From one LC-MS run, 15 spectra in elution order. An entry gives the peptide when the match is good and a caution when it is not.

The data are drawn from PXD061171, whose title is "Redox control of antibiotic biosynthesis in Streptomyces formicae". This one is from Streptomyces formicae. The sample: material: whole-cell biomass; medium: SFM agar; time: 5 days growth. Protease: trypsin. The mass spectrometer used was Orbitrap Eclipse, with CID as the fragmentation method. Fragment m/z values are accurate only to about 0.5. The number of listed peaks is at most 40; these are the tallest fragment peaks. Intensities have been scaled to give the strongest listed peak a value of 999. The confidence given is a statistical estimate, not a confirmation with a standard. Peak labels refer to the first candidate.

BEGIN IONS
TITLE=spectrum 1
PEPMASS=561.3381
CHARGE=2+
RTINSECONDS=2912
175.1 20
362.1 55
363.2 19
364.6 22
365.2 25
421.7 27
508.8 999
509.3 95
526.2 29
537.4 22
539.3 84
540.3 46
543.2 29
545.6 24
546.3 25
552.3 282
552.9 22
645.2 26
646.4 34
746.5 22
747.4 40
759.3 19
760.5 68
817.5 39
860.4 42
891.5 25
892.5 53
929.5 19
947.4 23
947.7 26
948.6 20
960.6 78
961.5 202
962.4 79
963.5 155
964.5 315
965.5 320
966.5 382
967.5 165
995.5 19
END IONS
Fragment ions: 175.1 = y1; 362.1 = b1; 546.3 = b3; 746.5 = b5; 363.2 = b1 M+1
Sequence: [+304.2071]-GPSVTLSR as its M+1 isotope (70%); or something unlisted (30%)

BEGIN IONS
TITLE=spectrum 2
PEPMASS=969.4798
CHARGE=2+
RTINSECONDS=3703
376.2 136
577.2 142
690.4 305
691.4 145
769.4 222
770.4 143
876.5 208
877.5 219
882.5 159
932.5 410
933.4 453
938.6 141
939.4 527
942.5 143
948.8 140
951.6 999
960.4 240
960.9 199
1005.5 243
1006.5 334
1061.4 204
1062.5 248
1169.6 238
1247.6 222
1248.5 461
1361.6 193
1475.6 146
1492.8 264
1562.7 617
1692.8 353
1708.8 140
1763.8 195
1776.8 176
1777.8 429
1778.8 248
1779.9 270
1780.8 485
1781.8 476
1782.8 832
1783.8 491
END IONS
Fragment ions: 769.4 = y7; 932.5 = y8; 1061.4 = y9; 1247.6 = y10; 376.2 = b1; 577.2 = b3; 690.4 = b4; 876.5 = b5; 1005.5 = b6; 1562.7 = b11; 960.9 = precursor-NH3^2+; 691.4 = b4 M+1; 770.4 = y7 M+1
Sequence: [+304.2071]-ASNLWEYGHEAEAR as its M+1 isotope (50%); or [+304.2071]-ASN[+0.9840]LWEYGHEAEAR (45%)
Either deamidation, or the instrument picked a heavier isotope.
Species: Streptomyces formicae

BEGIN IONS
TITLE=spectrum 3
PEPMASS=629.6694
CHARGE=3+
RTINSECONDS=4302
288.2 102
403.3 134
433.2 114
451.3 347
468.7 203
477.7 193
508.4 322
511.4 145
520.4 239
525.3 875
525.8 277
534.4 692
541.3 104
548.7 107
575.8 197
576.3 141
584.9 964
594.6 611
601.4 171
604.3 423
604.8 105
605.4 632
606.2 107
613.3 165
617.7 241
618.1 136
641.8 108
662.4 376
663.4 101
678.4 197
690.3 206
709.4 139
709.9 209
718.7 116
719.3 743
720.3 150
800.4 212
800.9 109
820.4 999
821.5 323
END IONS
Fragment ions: 288.2 = y2; 451.3 = y3; 508.4 = y4; 605.4 = y5; 662.4 = y6; 820.4 = y8; 534.4 = b7^2+; 584.9 = b8^2+; 613.3 = b9^2+; 641.8 = b10^2+; 690.3 = b11^2+; 800.4 = b13^2+; 433.2 = y3-H2O; 525.3 = b7-H2O^2+; 604.3 = b9-H2O^2+; 709.9 = b12-H2O^2+; 575.8 = y11^2+ or b8-H2O^2+; 719.3 = y7 or b12^2+; 606.2 = y5 M+1; 663.4 = y6 M+1; 821.5 = y8 M+1
Sequence: [+304.2071]-AW[+3.9949]ATDTITGGPGYIR (80%); or something unlisted (20%)

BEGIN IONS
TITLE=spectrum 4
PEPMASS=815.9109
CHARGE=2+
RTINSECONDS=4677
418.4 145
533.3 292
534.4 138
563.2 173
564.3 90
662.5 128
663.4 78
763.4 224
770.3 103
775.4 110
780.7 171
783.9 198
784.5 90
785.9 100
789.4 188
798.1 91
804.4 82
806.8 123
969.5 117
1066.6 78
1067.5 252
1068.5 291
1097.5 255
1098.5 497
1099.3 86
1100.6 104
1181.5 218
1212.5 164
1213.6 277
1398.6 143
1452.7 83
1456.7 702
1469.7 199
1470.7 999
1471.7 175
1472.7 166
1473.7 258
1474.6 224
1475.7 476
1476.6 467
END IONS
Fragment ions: 563.2 = y4; 1097.5 = y8; 1212.5 = y9; 418.4 = b1; 533.3 = b2; 662.5 = b3; 775.4 = b4; 1067.5 = b6; 534.4 = b2 M+1
Sequence: [+304.2071]-LDELYEIC[+57.0215]DR as its M+1 isotope (80%); or something unlisted (20%)

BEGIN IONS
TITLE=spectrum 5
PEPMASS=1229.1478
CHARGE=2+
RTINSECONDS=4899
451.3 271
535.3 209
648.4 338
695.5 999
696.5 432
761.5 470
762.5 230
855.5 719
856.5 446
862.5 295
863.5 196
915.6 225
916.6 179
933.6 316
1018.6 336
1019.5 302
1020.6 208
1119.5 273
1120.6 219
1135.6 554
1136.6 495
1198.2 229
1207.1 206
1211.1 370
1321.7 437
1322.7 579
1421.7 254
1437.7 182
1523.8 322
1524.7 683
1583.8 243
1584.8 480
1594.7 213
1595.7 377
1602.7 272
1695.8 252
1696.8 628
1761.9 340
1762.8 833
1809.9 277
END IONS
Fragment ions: 451.3 = y1; 695.5 = y3; 855.5 = y4; 1018.6 = y5; 1119.5 = y6; 1321.7 = y8; 1523.8 = y10; 1594.7 = y11; 1695.8 = y12; 535.3 = b2; 648.4 = b3; 761.5 = b4; 862.5 = b5; 933.6 = b6; 1020.6 = b7; 1135.6 = b8; 1761.9 = b13; 915.6 = b6-H2O; 1421.7 = b11-NH3; 1583.8 = b12-H2O; 696.5 = y3 M+1; 762.5 = b4 M+1; 856.5 = y4 M+1; 863.5 = b5 M+1; 1120.6 = y6 M+1; 1136.6 = b8 M+1
Sequence: [+304.2071]-TELLTASDTTTYC[+57.0215]PFK[+304.2071] as its M+1 isotope (99%)
Backbone bonds with an ion: 12 of 15
Species: Streptomyces formicae
Residues whose order the peaks leave open: T1-E2, P14-F15

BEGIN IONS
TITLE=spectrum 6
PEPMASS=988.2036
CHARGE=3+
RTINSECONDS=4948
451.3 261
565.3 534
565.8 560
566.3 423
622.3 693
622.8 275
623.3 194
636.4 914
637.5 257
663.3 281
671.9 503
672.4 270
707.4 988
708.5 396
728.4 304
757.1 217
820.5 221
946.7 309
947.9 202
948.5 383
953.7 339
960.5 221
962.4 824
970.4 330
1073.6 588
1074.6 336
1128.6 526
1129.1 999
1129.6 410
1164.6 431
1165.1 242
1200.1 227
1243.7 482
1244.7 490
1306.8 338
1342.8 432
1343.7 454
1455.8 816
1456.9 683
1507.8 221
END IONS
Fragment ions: 451.3 = y1; 565.3 = y2; 636.4 = y3; 707.4 = y4; 820.5 = y5; 948.5 = y6; 1306.8 = y10; 1507.8 = y13; 663.3 = b4; 960.5 = b7; 1073.6 = b8; 1342.8 = b11; 1455.8 = b12; 728.4 = b12^2+; 757.1 = b13^2+; 1128.6 = b21^2+; 1164.6 = b22^2+; 1200.1 = b23^2+; 1243.7 = b10 or y23^2+; 637.5 = y3 M+1; 708.5 = y4 M+1; 1074.6 = b8 M+1; 1343.7 = b11 M+1; 1456.9 = b12 M+1
Sequence: [+304.2071]-TAADPEALGIVIGGSGN[+0.9840]GEQIAANK[+304.2071] (95%)
Precursor mass error: -0.5 ppm
Backbone bonds with an ion: 13 of 24
Species: Streptomyces formicae
Residues whose order the peaks leave open: T1-D4, P5-A7, G9-V11, G14-S15, G16-E19

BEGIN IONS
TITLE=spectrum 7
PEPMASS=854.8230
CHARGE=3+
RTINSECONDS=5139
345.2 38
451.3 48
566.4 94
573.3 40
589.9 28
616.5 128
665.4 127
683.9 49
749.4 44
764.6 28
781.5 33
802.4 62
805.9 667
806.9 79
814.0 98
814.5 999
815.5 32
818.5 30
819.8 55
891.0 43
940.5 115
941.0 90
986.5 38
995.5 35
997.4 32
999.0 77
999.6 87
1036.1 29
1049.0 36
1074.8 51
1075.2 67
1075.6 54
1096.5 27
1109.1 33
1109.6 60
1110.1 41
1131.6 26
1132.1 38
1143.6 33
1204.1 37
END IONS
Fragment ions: 451.3 = y1; 566.4 = y2; 665.4 = y3; 764.6 = y4; 589.9 = y8^2+; 819.8 = y13^2+; 616.5 = b3; 749.4 = b12^2+; 999.6 = b17^2+; 683.9 = b11-H2O^2+; 891.0 = b15-H2O^2+; 940.5 = b16-H2O^2+
Sequence: [+304.2071]-VIVPPN[+0.9840]TEGTALDVSVVDK[+304.2071] (75%); or something unlisted (25%)

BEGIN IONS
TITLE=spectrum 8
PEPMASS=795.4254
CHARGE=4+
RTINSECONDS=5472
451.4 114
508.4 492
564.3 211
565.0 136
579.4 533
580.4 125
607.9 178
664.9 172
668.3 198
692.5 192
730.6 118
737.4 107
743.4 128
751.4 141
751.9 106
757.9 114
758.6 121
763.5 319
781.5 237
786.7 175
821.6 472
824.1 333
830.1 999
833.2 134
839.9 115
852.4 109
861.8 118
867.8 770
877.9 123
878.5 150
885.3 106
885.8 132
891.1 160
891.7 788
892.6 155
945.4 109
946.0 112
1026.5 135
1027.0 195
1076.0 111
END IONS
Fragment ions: 451.4 = y1; 508.4 = y2; 579.4 = y3; 692.5 = y4; 821.6 = y5; 892.6 = y6; 751.4 = y11^2+; 833.2 = y12^2+; 1026.5 = y16^2+; 564.3 = b7^2+; 607.9 = b8^2+; 757.9 = b11^2+; 945.4 = b14^2+; 763.5 = b17^3+; 830.1 = b19^3+; 867.8 = b20^3+; 580.4 = y3 M+1
Sequence: [+304.2071]-LTIWGN[+0.9840]HSATQYPDIFHAEIAGK[+304.2071] (85%); or something unlisted (15%)
Precursor mass error: -0.6 ppm
Backbone bonds with an ion: 11 of 22
Species: Streptomyces formicae
Residues whose order the peaks leave open: L1-H7, A9-Q11, P13-D14, I15-H17

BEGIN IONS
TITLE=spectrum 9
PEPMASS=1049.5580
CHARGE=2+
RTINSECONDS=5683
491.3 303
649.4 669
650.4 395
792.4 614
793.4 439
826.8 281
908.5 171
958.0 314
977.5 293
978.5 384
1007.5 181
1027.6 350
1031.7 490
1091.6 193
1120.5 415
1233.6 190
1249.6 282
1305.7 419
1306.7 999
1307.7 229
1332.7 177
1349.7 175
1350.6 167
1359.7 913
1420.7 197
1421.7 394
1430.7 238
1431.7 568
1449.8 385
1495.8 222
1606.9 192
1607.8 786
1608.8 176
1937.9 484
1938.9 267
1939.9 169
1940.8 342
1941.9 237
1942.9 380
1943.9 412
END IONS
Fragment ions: 977.5 = y9; 1305.7 = y12; 1420.7 = y13; 1606.9 = y14; 491.3 = b1; 792.4 = b3; 1007.5 = b5; 1120.5 = b6; 1349.7 = b9; 1332.7 = b9-NH3; 1430.7 = b10-H2O; 1431.7 = b10-NH3; 649.4 = y5 or a2; 1350.6 = b9 M+1
Sequence: [+304.2071]-WWDNTLGATVPLTYR as its M+1 isotope (99%)
Backbone bonds with an ion: 6 of 14
Species: Streptomyces formicae
Residues whose order the peaks leave open: N4-T5, G7-T9, V10-R15

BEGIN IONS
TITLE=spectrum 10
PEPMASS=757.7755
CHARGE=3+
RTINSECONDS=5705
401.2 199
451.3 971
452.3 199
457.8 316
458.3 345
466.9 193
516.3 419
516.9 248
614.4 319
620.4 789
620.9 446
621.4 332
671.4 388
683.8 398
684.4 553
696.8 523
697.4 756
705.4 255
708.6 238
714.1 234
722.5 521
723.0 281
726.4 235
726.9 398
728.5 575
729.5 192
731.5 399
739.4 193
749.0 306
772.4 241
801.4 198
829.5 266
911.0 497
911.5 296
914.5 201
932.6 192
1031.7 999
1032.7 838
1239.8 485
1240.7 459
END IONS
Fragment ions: 451.3 = y1; 614.4 = y2; 671.4 = y3; 728.5 = y4; 914.5 = y5; 1239.8 = y8; 620.4 = y8^2+; 726.9 = y10^2+; 932.6 = b6; 466.9 = b6^2+; 1031.7 = b7; 516.3 = b7^2+; 772.4 = b11^2+; 911.0 = b14^2+; 801.4 = b5-H2O; 452.3 = y1 M+1; 729.5 = y4 M+1; 1240.7 = y8 M+1
Sequence: [+304.2071]-SVQLSLVPVEWGGYK[+304.2071] as its M+1 isotope (99%)
Backbone bonds with an ion: 8 of 14
Residues whose order the peaks leave open: S1-S5, P8-E10

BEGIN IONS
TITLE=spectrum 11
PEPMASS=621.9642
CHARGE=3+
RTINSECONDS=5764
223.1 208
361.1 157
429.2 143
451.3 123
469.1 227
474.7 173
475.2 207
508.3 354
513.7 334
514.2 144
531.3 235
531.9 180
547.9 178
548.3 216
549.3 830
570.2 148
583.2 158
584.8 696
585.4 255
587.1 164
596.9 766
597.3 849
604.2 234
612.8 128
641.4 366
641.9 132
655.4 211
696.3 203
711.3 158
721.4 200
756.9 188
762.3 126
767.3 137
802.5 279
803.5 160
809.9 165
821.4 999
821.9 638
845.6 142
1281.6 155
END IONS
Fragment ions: 223.1 = y2; 583.2 = y5; 767.3 = y7; 513.7 = b7^2+; 584.8 = b9^2+; 1281.6 = b10; 641.4 = b10^2+; 721.4 = b11^2+; 756.9 = b12^2+; 821.4 = b13^2+; 531.3 = b2-H2O; 549.3 = b2 or b8^2+; 696.3 = y6 or b3
Sequence: [+304.2071]-EDFSTAAAALC[+57.0215]AEFG (90%)
Precursor mass error: +1.4 ppm
Backbone bonds with an ion: 7 of 14
Species: Streptomyces formicae
Termini: one end was not made by the enzyme
Residues whose order the peaks leave open: E1-A7, F14-G15

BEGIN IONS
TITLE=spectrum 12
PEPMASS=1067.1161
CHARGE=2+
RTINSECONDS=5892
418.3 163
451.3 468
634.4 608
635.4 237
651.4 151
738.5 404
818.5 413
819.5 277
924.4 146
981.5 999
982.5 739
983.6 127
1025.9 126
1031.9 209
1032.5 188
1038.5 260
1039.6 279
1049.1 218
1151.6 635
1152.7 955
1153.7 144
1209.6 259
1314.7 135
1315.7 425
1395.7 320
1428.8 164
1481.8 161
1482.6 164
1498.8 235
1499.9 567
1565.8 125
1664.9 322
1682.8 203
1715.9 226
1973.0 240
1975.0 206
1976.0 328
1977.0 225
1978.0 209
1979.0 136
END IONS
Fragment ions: 451.3 = y1; 651.4 = y3; 738.5 = y4; 924.4 = y5; 1151.6 = y8; 1314.7 = y9; 1498.8 = y11; 418.3 = b1; 634.4 = b3; 818.5 = b5; 1038.5 = b7; 1481.8 = b11; 1565.8 = b12-NH3; 981.5 = y6 or b6; 635.4 = b3 M+1; 819.5 = b5 M+1; 1482.6 = b11 M+1
Sequence: [+304.2071]-LTDALYGLGWSTVK[+304.2071] as its M+1 isotope (99%)
Backbone bonds with an ion: 9 of 13
Species: Streptomyces formicae
Residues whose order the peaks leave open: T2-D3, A4-L5, L8-G9, T12-V13

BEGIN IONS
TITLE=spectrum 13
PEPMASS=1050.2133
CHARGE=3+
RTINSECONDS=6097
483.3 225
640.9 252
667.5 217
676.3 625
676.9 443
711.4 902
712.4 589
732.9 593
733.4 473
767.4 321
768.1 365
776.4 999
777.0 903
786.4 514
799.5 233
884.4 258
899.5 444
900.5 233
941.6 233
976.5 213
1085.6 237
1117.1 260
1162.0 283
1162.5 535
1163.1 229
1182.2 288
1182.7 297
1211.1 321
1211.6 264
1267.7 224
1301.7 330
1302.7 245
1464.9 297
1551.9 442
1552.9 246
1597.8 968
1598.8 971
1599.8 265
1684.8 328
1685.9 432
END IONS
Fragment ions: 711.4 = y7; 884.4 = b14^2+; 976.5 = b16^2+; 1162.0 = b19^2+; 1267.7 = b21^2+
Sequence: [+304.2071]-VVTSEEQLADYAGVLAANWDPPAATVR as its M+1 isotope (50%); or [+304.2071]-VVTSEEQ[+0.9840]LADYAGVLAANWDPPAATVR (5%); or something unlisted (45%)
Either deamidation, or the instrument picked a heavier isotope.

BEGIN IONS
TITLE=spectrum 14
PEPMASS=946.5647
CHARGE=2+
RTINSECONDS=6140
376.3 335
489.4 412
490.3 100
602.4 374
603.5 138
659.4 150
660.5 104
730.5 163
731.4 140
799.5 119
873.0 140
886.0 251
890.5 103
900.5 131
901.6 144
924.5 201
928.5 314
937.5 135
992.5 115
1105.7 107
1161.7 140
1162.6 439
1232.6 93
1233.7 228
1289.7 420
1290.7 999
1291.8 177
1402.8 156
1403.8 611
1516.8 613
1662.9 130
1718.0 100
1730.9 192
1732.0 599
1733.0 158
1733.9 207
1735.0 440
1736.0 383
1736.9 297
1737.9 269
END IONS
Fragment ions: 890.5 = y8; 1161.7 = y11; 1232.6 = y12; 1289.7 = y13; 1402.8 = y14; 376.3 = b1; 489.4 = b2; 602.4 = b3; 659.4 = b4; 730.5 = b5; 900.5 = b7; 490.3 = b2 M+1; 603.5 = b3 M+1
Sequence: [+304.2071]-ALLGAGLTTLSALTER as its M+1 isotope (90%)
Backbone bonds with an ion: 7 of 15
Species: Streptomyces formicae
Residues whose order the peaks leave open: G6-L7, T9-R16

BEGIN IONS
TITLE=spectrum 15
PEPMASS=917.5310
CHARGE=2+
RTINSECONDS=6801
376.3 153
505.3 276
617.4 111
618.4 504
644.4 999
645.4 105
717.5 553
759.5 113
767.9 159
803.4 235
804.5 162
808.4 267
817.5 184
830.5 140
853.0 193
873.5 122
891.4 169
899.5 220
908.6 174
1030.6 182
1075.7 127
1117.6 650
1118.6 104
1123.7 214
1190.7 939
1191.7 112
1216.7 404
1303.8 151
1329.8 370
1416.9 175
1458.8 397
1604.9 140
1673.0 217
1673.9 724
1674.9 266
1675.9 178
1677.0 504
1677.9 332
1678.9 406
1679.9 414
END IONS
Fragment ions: 644.4 = y5; 759.5 = y6; 830.5 = y7; 1030.6 = y9; 1117.6 = y10; 1216.7 = y11; 1329.8 = y12; 1458.8 = y13; 376.3 = b1; 505.3 = b2; 618.4 = b3; 717.5 = b4; 804.5 = b5; 1075.7 = b8; 1190.7 = b9; 1303.8 = b10; 1416.9 = b11; 873.5 = b6-H2O; 908.6 = precursor-H2O^2+; 645.4 = y5 M+1; 1118.6 = y10 M+1; 1191.7 = b9 M+1
Sequence: [+304.2071]-AELVSSLADLLWGR (90%)
Precursor mass error: +8.4 ppm
Backbone bonds with an ion: 10 of 13
Species: Streptomyces formicae
Residues whose order the peaks leave open: S6-L7, W12-R14